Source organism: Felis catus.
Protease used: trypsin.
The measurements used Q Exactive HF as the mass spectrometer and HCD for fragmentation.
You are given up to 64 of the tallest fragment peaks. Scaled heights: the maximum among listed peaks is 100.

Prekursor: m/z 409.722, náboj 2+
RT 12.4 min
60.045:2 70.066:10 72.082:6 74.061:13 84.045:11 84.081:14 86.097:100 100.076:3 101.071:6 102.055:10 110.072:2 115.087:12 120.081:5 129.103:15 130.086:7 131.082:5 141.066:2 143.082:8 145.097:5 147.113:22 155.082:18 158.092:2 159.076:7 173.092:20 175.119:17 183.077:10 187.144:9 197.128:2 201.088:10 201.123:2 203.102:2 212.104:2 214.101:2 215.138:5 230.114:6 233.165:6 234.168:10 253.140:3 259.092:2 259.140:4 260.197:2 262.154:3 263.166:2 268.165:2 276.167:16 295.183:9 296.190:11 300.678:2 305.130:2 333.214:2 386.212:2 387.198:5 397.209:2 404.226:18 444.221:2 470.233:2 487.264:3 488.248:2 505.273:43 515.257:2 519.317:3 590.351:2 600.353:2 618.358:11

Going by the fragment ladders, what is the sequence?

Precursor neutral mass is 817.429 Da (m/z 409.722, charge state 2+).

y ladder (C-terminus first), start = water + proton (19.018):
y1 175.119: +156.101 = R
y2 276.167: +101.048 = T
y3 404.226: +128.059 = Q
y4 505.273: +101.047 = T
y5 618.358: +113.085 = L/I
How far from the last y ion to MH+? 200.08 = a gap that may be A + E (this step gives no order)

These singly charged ions give only part of the sequence: [200.08]LTQTR. Each L may be isoleucine.

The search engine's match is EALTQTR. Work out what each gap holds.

200.08: EA, 200.080 by calculation
The whole peptide comes to 817.429 Da, against 817.429 measured.

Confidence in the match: 99%
Fragment annotation: y1 (175.119), y2 (276.167), y3 (404.226), y4 (505.273), y4++ (253.140), y5 (618.358), b2 (201.088), y1-NH3 (158.092), y2-NH3 (259.140), y3-H2O (386.212), y3-NH3 (387.198), y4-H2O (487.264), y4-NH3 (488.248), y5-H2O (600.353), y5-H2O++ (300.678), b2-H2O (183.077), b4-H2O (397.209), a1 (102.055), a2 (173.092), LT-CO internal (187.144), LT-H2O internal (197.128), LT internal (215.138), Imm-T (74.061), Imm-E-H2O (84.045), Imm-L/I (86.097), Imm-Q (101.071)
Probable second peptide in the scan: AASASVSVK, 2+, precursor 410.23. Ions: b2 (143.082), y1 (147.113), b3 (230.114), y3 (333.214), y5 (519.317), y6 (590.351)